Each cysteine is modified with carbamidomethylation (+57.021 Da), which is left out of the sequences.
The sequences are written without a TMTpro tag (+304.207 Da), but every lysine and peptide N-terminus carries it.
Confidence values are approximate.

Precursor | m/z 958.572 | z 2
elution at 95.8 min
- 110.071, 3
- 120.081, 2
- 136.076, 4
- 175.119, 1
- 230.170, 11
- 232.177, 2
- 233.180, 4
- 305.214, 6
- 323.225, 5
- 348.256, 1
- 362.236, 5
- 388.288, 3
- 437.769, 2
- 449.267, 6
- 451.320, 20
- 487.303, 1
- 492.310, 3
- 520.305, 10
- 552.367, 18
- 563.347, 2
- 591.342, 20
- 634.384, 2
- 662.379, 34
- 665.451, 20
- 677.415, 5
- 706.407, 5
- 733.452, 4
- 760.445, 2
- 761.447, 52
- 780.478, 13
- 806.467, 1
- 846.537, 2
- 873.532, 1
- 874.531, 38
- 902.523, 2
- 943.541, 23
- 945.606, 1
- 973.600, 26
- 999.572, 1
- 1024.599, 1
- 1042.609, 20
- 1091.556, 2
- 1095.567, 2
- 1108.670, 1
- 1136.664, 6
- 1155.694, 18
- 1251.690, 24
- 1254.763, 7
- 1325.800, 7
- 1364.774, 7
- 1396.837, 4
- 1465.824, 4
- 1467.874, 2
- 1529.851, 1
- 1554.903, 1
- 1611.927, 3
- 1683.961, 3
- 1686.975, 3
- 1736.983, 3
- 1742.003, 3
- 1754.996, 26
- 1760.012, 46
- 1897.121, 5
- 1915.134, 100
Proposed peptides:
1. GSAAAVIVYDITK (prob. 0.99)
Modifications: only the fixed ones; Calculated monoisotopic mass: 1915.1276 Da; Matched intensity: 62%; Bonds covered: 12 of 12; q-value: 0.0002; From protein: Ras-related protein Rab-31 (Rab31, Q6GQP4); Order not shown by the fragments: none
Fragment ions: 451.32: y1 | 552.37: y2 | 665.45: y3 | 780.48: y4 | 943.54: y5 | 1042.61: y6 | 1155.69: y7 | 1254.76: y8 | 1325.80: y9 | 1396.84: y10 | 1467.87: y11 | 1554.90: y12 | 362.24: b1 | 449.27: b2 | 520.31: b3 | 591.34: b4 | 662.38: b5 | 761.45: b6 | 874.53: b7 | 973.60: b8 | 1136.66: b9 | 1251.69: b10 | 1364.77: b11 | 1465.82: b12 | 1024.60: y6-H2O | 492.31: a3 | 563.35: a4 | 634.38: a5 | 733.45: a6 | 846.54: a7 | 945.61: a8 | 1108.67: a9 | 136.08: immonium Y | 305.21: cleaved tag

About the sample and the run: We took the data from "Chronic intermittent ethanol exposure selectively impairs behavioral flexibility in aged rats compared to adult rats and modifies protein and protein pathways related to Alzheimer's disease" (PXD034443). The sample was obtained from Rattus norvegicus. Experimental condition: material: hippocampus; time: young adult (8 weeks old at start); tmt mix: ethanol gavage and water gavage rats; fraction: 8. Peptides were produced with trypsin as the protease. The mass spectrometer used for acquisition was Q Exactive HF.